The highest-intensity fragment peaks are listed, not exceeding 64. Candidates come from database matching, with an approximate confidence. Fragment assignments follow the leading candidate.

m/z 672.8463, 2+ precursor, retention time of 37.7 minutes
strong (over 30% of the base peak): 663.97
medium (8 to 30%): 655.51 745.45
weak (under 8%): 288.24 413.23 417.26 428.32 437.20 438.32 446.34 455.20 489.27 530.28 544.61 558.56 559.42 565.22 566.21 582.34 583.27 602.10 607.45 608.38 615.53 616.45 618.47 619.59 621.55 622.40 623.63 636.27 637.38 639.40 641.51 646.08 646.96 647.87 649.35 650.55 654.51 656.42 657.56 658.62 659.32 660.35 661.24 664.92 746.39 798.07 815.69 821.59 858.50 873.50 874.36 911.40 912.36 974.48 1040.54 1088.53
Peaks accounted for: y2 (288.24), y3 (417.26), y4 (530.28), y6 (745.45), y7 (873.50), y7^2 (437.20), y9 (1088.53), y5-NH3 (641.51), b4-NH3 (455.20), b8-NH3 (911.40), prec-H2O^2 (663.97), y6 13C (746.39), y7 13C (874.36), b8-NH3 13C (912.36)
Proposed peptides: {"QQNTQSQLELR": 0.99}
Intensity explained: 57%
Bond coverage: 6 of 10
Order not shown by the fragments: N3-T4, S6-Q7, L10-R11

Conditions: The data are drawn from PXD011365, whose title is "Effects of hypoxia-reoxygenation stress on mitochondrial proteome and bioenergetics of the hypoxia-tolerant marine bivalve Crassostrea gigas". Source species: Magallana gigas. Conditions of this sample: material: gill mitochondria; extract: phosphoprotein-enriched mitochondrial proteins. Digestion of the proteins employed trypsin. Fragmented using CID. Fragments were measured at unit resolution, so match them within 0.5 m/z.